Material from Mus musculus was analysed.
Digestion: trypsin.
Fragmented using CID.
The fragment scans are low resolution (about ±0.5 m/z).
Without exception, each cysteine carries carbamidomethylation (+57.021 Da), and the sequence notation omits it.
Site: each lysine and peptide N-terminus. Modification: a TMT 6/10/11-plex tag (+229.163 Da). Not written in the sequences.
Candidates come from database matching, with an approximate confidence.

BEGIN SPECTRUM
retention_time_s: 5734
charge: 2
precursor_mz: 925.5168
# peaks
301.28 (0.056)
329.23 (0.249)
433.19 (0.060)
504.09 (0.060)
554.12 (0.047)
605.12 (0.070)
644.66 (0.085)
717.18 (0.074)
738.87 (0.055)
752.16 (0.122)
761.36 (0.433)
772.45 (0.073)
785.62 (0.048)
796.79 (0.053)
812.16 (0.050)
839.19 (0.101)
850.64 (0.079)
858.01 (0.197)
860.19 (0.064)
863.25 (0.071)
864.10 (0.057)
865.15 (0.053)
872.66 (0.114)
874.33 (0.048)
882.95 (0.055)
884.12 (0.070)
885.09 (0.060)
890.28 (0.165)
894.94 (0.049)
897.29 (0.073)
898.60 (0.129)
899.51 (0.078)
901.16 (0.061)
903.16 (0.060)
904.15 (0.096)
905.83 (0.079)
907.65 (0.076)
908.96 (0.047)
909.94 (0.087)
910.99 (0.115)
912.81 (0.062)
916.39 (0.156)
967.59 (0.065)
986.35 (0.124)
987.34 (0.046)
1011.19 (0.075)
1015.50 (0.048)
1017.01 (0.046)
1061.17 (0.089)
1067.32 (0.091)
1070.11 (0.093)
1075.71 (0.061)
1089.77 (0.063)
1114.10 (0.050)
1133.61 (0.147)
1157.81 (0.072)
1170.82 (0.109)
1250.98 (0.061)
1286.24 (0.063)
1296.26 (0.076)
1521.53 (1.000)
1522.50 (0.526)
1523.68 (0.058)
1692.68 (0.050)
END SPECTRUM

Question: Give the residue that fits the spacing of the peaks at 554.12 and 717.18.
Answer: The distance between the peaks is 163.06, which fits the residue mass of tyrosine (Y), 163.06.

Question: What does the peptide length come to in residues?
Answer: 13 residues in total.

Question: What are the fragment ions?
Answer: 433.19 y2 | 504.09 y3 | 605.12 y4 | 752.16 y5 | 839.19 y6 | 986.35 y7 | 1133.61 y8 | 1521.53 y12 | 761.36 y12++ | 329.23 b1 | 554.12 b4 | 717.18 b5 | 1011.19 b7 | 916.39 parent-H2O++ | 987.34 y7 isotope | 1522.50 y12 isotope

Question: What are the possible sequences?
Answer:
1. VPGAYFFSFTAGK | 0.99